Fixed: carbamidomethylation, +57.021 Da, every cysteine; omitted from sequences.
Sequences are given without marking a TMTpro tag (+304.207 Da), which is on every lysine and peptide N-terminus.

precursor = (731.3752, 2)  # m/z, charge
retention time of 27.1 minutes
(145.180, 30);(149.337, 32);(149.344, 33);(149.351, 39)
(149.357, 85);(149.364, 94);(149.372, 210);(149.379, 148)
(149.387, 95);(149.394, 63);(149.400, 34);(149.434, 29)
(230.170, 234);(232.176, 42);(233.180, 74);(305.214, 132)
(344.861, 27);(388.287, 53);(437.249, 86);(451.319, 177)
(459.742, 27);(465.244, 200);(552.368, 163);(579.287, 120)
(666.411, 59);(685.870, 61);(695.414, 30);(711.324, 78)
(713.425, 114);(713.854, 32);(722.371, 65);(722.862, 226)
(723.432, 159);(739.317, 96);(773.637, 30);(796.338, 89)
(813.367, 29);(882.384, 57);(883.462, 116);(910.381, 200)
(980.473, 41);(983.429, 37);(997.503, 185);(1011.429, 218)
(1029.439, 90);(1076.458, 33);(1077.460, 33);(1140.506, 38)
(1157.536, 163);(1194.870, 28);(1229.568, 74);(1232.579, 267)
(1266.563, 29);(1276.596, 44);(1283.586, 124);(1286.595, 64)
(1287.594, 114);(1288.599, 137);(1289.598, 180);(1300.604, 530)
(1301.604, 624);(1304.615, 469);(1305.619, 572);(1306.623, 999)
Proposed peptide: CNCGNTK (0.99)
PTMs: only the fixed ones; Formula: C46[13C]14H102N14[15N]4O19S2; Calculated mass: 1460.7361 Da; Explained intensity: 29%; Bond coverage: 6 of 6; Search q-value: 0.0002
Explained peaks: whole tag (305.214), a(1) (437.249), y(1) (451.319), b(1) (465.244), y(2) (552.368), b(2) (579.287), y(3) (666.411), a(3) (711.324), prec-H2O++ (722.371), prec-NH3++ (722.862), y(4) (723.432), b(3) (739.317), b(4) (796.338), a(5) (882.384), y(5) (883.462), b(5) (910.381), y(6)-NH3 (980.473), a(6) (983.429), y(6) (997.503), b(6) (1011.429)

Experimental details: Source organism: Homo sapiens. Recorded for this sample: strain: GSC456; material: glioblastoma stem cells; health: glioblastoma; fraction: 04. The proteins had been digested by trypsin. Which instrument and fragmentation? Orbitrap Fusion Lumos and HCD.